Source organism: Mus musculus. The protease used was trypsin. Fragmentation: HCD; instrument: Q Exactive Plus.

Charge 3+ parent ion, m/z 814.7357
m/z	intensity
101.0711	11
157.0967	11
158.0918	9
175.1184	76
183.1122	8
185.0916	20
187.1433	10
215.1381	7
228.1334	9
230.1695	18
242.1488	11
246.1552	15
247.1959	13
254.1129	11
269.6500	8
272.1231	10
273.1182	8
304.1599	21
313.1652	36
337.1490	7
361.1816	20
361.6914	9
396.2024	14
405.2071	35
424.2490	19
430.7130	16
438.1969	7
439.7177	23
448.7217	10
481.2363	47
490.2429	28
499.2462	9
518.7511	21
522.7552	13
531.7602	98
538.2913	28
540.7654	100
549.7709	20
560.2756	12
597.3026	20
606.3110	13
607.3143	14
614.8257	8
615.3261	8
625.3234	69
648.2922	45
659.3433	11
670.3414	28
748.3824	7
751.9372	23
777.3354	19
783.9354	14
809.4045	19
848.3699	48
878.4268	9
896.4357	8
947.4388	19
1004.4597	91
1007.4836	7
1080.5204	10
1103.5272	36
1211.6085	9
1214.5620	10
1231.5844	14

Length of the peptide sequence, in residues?
Length: 22 residues.

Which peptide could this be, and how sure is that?
  [TMT6plex]-GHNSPSSTTLQVGVAEGTEADR | confident, 99%

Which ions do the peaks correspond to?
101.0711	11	imm(Q)
157.0967	11	int(VG)
158.0918	9	y1-NH3
175.1184	76	y1
183.1122	8	unknown
185.0916	20	int(SP)
187.1433	10	int(TL-CO)
215.1381	7	int(TL)
228.1334	9	int(QV)
230.1695	18	whole tag
242.1488	11	int(LQ)
246.1552	15	unknown
247.1959	13	unknown
254.1129	11	int(SPS-H2O)
269.6500	8	b3^2
272.1231	10	int(SPS)
273.1182	8	y2-NH3
304.1599	21	b4-H2O^2
313.1652	36	b4^2
337.1490	7	unknown
361.1816	20	y3
361.6914	9	b5^2
396.2024	14	b6-H2O^2
405.2071	35	b6^2
424.2490	19	b2
430.7130	16	unknown
438.1969	7	unknown
439.7177	23	b7-H2O^2
448.7217	10	b7^2
481.2363	47	unknown
490.2429	28	b8-H2O^2
499.2462	9	b8^2
518.7511	21	unknown
522.7552	13	unknown
531.7602	98	unknown
538.2913	28	b3
540.7654	100	b9-H2O^2
549.7709	20	b9^2
560.2756	12	unknown
597.3026	20	b10-H2O^2
606.3110	13	b10^2
607.3143	14	b4-H2O
614.8257	8	unknown
615.3261	8	unknown
625.3234	69	b4
648.2922	45	y6
659.3433	11	unknown
670.3414	28	b11^2
748.3824	7	b13^2
751.9372	23	unknown
777.3354	19	y7
783.9354	14	unknown
809.4045	19	b6
848.3699	48	y8
878.4268	9	b7-H2O
896.4357	8	b7
947.4388	19	y9
1004.4597	91	y10
1007.4836	7	unknown
1080.5204	10	b9-H2O
1103.5272	36	y11
1211.6085	9	b10
1214.5620	10	y12-NH3
1231.5844	14	y12

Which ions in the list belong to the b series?
b2, b3, b4, b5, b6, b7, b8, b9, b10, b11 and b13.

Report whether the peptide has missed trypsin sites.
The peptide contains none.